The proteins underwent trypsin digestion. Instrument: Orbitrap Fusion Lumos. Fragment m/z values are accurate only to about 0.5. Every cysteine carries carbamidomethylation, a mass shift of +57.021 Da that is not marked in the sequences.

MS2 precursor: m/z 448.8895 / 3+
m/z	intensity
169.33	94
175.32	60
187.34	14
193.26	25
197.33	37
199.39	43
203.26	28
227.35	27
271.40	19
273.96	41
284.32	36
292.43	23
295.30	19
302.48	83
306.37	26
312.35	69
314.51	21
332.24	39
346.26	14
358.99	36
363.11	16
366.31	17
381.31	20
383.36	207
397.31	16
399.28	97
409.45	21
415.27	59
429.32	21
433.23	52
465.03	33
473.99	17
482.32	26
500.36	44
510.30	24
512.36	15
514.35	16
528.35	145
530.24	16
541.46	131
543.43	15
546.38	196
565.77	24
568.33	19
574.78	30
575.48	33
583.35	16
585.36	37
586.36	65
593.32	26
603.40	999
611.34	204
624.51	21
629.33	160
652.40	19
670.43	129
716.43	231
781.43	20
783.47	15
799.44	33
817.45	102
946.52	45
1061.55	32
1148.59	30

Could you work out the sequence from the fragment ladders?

At charge 3+, a precursor m/z of 448.8895 gives a neutral mass of 1343.647 Da.

y series, read from the C-terminus, beginning at water plus a proton (19.018):
y1 175.32: +156.30 = R
y2 312.35: +137.03 = H
y3 383.36: +71.01 = A
y4 546.38: +163.02 = Y
y5 603.40: +57.02 = G
y6 716.43: +113.03 = L/I
y7 817.45: +101.02 = T
y8 946.52: +129.07 = E
y9 1061.55: +115.03 = D
y10 1148.59: +87.04 = S
Taking the last y ion from MH+ leaves 196.06 = possibly P + V (order not shown)

Series: b; read from: N-terminus; start: a proton (1.007):
b2 197.33: +196.32 = possibly P + V (order not shown)
b3 284.32: +86.99 = S
b4 399.28: +114.96 = D
b5 528.35: +129.07 = E
b6 629.33: +100.98 = T
b8 799.44: +170.11 = possibly A + V, or G + L/I (order not shown)

So far the sequence reads [196.32 Da]SDETLGYAHR, with masses in place of the unread parts. L is written for L/I.

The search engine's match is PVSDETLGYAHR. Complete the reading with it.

Gap 196.32 -> PV (196.121)
Calculated mass 1343.647 Da; observed 1343.647 Da.

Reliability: secure
What each peak is: [(603.40, "y5"), (716.43, "y6"), (383.36, "y3"), (611.34, "b6-H2O"), (546.38, "y4"), (629.33, "b6"), (528.35, "b5"), (817.45, "y7"), (399.28, "b4"), (169.33, "a2"), (302.48, "y5++"), (312.35, "y2"), (175.32, "y1"), (946.52, "y8"), (500.36, "a5"), (585.36, "y5-H2O"), (197.33, "b2"), (358.99, "y6++"), (284.32, "b3"), (799.44, "b8"), (1061.55, "y9"), (574.78, "y10++"), (1148.59, "y10"), (306.37, "b6-H2O++"), (510.30, "b5-H2O"), (624.51, "y11++"), (409.45, "y7++"), (381.31, "b4-H2O"), (781.43, "b8-H2O")]